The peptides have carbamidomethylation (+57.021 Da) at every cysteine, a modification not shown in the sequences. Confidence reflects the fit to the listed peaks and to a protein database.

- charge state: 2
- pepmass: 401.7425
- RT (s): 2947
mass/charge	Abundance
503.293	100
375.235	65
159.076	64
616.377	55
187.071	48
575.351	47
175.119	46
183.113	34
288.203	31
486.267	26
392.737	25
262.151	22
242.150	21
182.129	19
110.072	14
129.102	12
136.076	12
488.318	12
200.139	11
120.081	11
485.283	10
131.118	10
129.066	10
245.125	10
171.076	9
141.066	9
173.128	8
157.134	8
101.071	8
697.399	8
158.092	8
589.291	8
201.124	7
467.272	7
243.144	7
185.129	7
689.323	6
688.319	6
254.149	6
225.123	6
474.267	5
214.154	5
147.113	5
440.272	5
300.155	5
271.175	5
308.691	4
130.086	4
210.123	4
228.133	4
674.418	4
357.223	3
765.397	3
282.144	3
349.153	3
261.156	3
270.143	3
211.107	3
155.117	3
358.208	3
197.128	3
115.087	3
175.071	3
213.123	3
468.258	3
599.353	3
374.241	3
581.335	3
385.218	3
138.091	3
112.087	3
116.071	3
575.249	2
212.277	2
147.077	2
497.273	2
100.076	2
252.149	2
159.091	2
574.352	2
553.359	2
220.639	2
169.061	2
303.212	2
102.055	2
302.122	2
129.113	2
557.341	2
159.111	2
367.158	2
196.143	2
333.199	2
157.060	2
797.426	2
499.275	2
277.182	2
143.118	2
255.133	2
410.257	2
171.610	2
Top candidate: QVSSLIR
Confidence: medium, 80%
Other contenders: QVSLSIR (very low, 15%)
The peaks leave doubt about the order of one residue pair.
Observed mass: 801.470 Da
Fragment ions, taking the likeliest candidate: 175.12: y1 | 288.20: y2 | 488.32: y4 | 575.35: y5 | 674.42: y6 | 228.13: b2 | 158.09: y1-NH3 | 271.18: y2-NH3 | 557.34: y5-H2O | 210.12: b2-H2O | 211.11: b2-NH3 | 497.27: b5-H2O | 101.07: a1 | 200.14: a2 | 392.74: prec-H2O²⁺ | 112.09: Imm-R-NH3 | 129.11: Imm-R

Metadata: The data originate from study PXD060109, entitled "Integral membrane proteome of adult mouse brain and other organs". Species sampled: Mus musculus. Recorded for this sample: genotype: wild type; material: kidney; extract: integral membrane fraction (carbonate-extracted); time: adult. Proteolytic enzyme: trypsin.